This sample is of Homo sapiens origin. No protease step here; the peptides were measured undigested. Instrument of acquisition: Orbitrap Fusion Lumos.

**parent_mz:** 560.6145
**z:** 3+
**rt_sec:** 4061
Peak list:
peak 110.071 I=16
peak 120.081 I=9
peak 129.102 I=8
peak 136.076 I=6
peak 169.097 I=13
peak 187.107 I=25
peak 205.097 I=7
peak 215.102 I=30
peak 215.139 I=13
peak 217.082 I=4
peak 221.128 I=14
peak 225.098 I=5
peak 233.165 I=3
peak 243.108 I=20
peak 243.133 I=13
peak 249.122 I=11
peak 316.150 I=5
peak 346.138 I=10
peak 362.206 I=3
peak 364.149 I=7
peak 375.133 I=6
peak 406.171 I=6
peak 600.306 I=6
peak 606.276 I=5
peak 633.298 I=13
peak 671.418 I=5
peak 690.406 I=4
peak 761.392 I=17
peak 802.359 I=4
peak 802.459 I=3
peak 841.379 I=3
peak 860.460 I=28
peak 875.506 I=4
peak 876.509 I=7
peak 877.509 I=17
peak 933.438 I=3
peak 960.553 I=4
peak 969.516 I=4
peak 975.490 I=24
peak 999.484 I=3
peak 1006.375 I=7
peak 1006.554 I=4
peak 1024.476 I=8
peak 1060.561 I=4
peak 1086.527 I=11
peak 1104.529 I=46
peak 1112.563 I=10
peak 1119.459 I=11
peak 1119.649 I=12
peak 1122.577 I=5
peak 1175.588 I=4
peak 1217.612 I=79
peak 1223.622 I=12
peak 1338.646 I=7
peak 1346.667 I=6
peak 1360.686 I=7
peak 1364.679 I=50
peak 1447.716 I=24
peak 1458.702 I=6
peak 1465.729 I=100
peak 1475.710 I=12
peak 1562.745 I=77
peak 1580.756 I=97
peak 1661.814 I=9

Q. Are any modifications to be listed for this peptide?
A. No reportable modification.

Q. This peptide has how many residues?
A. Peptide length = 14 residues.

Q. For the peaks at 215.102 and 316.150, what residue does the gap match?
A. The observed gap, 101.048, agrees with the residue mass of threonine (T), 101.048.

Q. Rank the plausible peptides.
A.
- VDTFLEDVKNLYHS, probability 99%

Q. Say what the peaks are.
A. 110.071 -> imm. H | 120.081 -> imm. F | 136.076 -> imm. Y | 187.107 -> a2 | 215.102 -> b2 | 215.139 -> int LE-CO | 217.082 -> int DT | 221.128 -> int TF-CO | 225.098 -> y2-H2O | 243.108 -> y2 | 243.133 -> int LE | 249.122 -> int TF | 316.150 -> b3 | 346.138 -> int DTF-H2O | 362.206 -> int TFL | 364.149 -> int DTF | 406.171 -> y3 | 600.306 -> y10-H2O++ | 633.298 -> y5 | 761.392 -> y6 | 802.359 -> b7-H2O | 860.460 -> y7 | 975.490 -> y8 | 1086.527 -> y9-H2O | 1104.529 -> y9 | 1217.612 -> y10 | 1346.667 -> y11-H2O | 1364.679 -> y11 | 1447.716 -> y12-H2O | 1465.729 -> y12 | 1562.745 -> y13-H2O | 1580.756 -> y13

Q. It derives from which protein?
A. Alpha-1-antiproteinase (SERPINA1, P34955, Bos taurus), residues 149 to 162.